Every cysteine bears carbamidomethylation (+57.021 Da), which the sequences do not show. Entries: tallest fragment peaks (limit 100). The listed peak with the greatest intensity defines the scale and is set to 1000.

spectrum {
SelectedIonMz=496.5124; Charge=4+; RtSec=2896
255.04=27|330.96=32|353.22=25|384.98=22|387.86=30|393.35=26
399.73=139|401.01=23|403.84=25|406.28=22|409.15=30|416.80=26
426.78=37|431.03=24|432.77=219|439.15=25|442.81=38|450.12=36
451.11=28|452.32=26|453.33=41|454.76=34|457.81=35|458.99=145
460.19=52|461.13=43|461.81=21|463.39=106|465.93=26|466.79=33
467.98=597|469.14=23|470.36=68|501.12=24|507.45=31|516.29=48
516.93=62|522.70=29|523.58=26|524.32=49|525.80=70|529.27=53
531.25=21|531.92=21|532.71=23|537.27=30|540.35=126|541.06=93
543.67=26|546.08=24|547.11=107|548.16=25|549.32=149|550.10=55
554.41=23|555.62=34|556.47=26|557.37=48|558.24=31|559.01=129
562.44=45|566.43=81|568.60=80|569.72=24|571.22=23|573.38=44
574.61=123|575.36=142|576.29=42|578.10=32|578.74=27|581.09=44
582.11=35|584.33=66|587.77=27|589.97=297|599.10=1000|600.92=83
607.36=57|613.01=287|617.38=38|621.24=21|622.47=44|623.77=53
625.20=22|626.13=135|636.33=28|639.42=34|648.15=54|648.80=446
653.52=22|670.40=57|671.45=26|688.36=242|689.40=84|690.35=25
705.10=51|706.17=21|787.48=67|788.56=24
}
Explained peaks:
524.32,y4
549.32,y9(2+)
599.10,y10(2+) +V
399.73,y10(3+)
648.80,y11(2+) +V
432.77,y11(3+)
547.11,y14(3+) +TEI
575.36,b5
688.36,b6 +I
787.48,b7 +V
540.35,y9-H2O(2+)
589.97,y15(3+) or y10-H2O(2+)
576.29,b5 iso1
689.40,b6 iso1
788.56,b7 iso1
Sequence: DTKTEIVVEKKSTDKDF, confident, 99%
PTMs: none; Calculated mass: 1982.0208 Da; Precursor error: -0.2 ppm; Matched intensity: 42%; Bond coverage: 6 of 16; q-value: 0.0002; Protein: Cofilin (cof1, P78929); Species: Schizosaccharomyces pombe

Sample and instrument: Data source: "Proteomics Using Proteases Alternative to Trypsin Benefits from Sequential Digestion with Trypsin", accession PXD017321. Organism of origin: Schizosaccharomyces pombe OY26. The spectra come from LTQ Orbitrap Elite, and fragmentation was by CID. The fragment scans are low resolution (about ±0.5 m/z).